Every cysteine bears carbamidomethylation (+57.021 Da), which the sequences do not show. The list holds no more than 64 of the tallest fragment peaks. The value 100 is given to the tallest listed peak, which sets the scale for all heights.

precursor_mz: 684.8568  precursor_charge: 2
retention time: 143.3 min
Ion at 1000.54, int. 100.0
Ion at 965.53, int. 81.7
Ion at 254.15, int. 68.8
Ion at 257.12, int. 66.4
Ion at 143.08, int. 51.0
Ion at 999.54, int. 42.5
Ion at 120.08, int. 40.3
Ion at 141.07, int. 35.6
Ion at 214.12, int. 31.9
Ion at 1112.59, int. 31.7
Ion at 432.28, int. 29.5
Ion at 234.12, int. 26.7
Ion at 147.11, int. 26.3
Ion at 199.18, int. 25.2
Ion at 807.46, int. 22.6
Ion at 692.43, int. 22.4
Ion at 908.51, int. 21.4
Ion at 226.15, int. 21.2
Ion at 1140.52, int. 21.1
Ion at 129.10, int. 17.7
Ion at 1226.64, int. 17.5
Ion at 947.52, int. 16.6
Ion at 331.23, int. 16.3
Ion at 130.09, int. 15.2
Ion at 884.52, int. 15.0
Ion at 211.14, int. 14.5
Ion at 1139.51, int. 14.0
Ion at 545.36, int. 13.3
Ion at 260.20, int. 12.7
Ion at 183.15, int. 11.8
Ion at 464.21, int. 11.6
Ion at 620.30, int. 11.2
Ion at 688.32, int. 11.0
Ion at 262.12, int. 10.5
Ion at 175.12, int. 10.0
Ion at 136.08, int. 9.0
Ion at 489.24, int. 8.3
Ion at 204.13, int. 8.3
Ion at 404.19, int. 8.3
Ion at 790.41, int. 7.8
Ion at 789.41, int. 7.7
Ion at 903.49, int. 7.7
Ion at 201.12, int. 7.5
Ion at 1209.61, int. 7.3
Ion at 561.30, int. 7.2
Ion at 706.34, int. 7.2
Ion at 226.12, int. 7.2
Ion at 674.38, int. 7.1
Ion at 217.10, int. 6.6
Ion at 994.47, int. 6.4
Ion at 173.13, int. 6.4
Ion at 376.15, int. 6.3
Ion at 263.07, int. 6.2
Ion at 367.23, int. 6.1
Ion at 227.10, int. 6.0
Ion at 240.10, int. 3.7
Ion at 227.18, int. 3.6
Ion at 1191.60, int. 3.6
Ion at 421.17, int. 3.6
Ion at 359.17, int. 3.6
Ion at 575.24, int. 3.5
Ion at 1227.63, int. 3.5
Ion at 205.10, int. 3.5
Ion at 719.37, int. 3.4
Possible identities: {"(+43.01)-VNFGTDFLTAIK": "99%"}
Modifications: carbamylation on the N-terminus
Monoisotopic mass: 1367.7085 Da
Mass error: -6.9 ppm
Backbone bonds with an ion: 11 of 11
Species: Homo sapiens
Measured neutral mass: 1367.699 Da
Order not shown by the fragments: none
Peak labels:
- y1, 147.11
- y2, 260.20
- y3, 331.23
- y4, 432.28
- y5, 545.36
- y6, 692.43
- y7, 807.46
- y8, 908.51
- y9, 965.53
- y10, 1112.59
- y11, 1226.64
- b1, 143.08
- b2, 257.12
- b3, 404.19
- y1-H2O, 129.10
- y1-NH3, 130.09
- y9-H2O, 947.52
- y11-NH3, 1209.61
- b2-NH3, 240.10
- int FG, 205.10
- int NF-CO, 234.12
- int NF, 262.12
- int FGTD, 421.17
- imm F, 120.08

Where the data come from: Origin (species): Homo sapiens. Sample details: run type: fraction series; strain: HEK293; material: cells; dose: 1 mg peptide; fraction: 01. Digestion enzyme: trypsin. Which fragmentation method? HCD.